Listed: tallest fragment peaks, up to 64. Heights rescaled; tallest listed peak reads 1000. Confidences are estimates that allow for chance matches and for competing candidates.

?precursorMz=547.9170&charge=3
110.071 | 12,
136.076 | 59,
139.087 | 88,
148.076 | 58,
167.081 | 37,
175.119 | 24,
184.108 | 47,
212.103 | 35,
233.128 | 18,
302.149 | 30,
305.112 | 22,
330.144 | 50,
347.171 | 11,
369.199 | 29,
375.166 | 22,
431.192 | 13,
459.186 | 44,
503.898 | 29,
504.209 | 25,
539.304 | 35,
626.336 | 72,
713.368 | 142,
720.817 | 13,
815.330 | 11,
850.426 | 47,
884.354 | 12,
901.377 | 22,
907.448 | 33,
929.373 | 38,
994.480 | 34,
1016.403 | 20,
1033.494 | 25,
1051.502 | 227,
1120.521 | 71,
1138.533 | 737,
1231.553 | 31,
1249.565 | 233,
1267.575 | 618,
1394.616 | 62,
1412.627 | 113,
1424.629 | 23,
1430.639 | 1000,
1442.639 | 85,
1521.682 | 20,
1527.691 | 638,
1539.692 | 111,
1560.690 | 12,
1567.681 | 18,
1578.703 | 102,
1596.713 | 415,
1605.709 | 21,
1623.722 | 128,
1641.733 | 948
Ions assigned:
175.119,y1 +R
369.199,y3 +GH
539.304,y5 +GL
626.336,y6 +S
713.368,y7 +S
850.426,y8 +H
907.448,y9 +G
994.480,y10 +S
1051.502,y11 +G
1138.533,y12 +S
1267.575,y13 +E
1430.639,y14 +Y
1527.691,y15 +P
212.103,b2 +[+57.0215]-GP
375.166,b3 +Y
504.209,b4 +E
929.373,b9
1016.403,b10 +S
1033.494,y11-H2O
1120.521,y12-H2O
1249.565,y13-H2O
1412.627,y14-H2O
184.108,a2
347.171,a3
901.377,a9
1641.733,parent
110.071,Imm-H
136.076,Imm-Y
Leading candidate: [+57.0215]-GPYESGSGHSSGLGHR
Confidence in the match: 85%
Other possibilities: n/a
Formula: C67H100N24O25
Theoretical neutral mass: 1640.7291 Da
Intensity explained: 79%
Bond coverage: 13 of 15
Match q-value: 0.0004
From protein: Hornerin (HRNR, Q86YZ3)
Organism: Homo sapiens
Observed mass: 1640.729 Da
Order not shown by the fragments: G12-L13, G14-H15

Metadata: Taxon: Mus musculus. The sample: material: CD4+ effector T cells; extract: Strep-Tactin affinity purification of PD-1 complexes. Digestion: trypsin. The spectra were recorded on Orbitrap Fusion Lumos. Fragments with a clear isotope pattern were recalculated as singly charged ions.